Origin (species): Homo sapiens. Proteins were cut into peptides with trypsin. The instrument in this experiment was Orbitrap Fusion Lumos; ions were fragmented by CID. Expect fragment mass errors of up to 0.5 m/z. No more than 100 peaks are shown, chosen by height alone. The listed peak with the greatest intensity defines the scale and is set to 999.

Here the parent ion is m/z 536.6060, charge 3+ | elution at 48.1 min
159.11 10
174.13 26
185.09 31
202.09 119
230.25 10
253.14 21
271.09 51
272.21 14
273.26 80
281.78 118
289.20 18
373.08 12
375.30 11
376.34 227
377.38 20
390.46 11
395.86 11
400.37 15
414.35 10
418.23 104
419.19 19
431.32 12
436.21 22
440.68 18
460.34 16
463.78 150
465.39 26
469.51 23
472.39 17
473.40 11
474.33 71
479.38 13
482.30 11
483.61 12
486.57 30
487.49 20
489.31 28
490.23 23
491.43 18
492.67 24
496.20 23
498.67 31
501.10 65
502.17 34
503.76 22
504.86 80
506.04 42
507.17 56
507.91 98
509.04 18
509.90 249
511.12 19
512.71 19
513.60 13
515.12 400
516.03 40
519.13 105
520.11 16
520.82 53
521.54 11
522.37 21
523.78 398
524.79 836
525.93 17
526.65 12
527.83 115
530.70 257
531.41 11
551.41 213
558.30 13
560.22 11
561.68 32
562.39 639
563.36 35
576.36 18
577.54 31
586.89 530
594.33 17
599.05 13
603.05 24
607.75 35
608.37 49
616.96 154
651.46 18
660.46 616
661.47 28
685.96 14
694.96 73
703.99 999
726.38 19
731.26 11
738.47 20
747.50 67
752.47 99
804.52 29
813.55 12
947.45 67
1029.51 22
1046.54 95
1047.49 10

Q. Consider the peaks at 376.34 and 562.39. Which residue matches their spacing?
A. The separation is 186.05, consistent with tryptophan (W) at residue mass 186.08.

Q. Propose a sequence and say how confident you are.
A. NSSFASSHEVWK[+229.1629], almost certain

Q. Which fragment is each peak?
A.
174.13  a_2
185.09  b_2-NH3
202.09  b_2
271.09  b_3-H2O
281.78  y_2^2+
376.34  y_1
377.38  y_1 iso1
418.23  b_4-H2O
419.19  b_4-H2O iso1
436.21  b_4
474.33  b_9^2+
489.31  b_5-H2O
507.17  b_5
507.91  y_6^2+
523.78  b_10^2+
530.70  precursor-H2O^3+
551.41  y_7^2+
562.39  y_2
563.36  y_2 iso1
586.89  y_8^2+
616.96  b_11^2+
660.46  y_9^2+
703.99  y_10^2+
747.50  y_11^2+
947.45  b_9
1046.54  b_10
1047.49  b_10 iso1

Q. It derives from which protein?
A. DNA-directed RNA polymerase III subunit RPC6 (POLR3F, Q9H1D9), residues 207 to 218.

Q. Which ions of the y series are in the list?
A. y1, y2, y6, y7, y8, y9, y10 and y11.

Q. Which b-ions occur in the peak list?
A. b2, b4, b5, b9, b10 and b11.